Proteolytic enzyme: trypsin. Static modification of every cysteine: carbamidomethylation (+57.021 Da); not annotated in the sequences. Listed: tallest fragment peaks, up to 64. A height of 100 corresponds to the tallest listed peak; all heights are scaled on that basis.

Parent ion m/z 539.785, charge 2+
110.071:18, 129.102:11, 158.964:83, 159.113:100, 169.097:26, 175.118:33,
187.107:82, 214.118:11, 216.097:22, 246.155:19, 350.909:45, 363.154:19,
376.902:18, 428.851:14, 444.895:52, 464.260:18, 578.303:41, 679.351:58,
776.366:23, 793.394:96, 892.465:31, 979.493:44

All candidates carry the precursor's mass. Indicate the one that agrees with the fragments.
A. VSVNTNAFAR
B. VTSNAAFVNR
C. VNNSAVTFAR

Result: A, VSVNTNAFAR. Matched ions (b and y): 9 for A, 2 for B and 4 for C.

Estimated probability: 99%
Peak labels:
- 159.113: a2
- 169.097: b2-H2O
- 175.118: y1
- 187.107: b2
- 214.118: internal VN
- 216.097: internal NT
- 246.155: y2
- 464.260: y4
- 578.303: y5
- 679.351: y6
- 776.366: y7-NH3
- 793.394: y7
- 892.465: y8
- 979.493: y9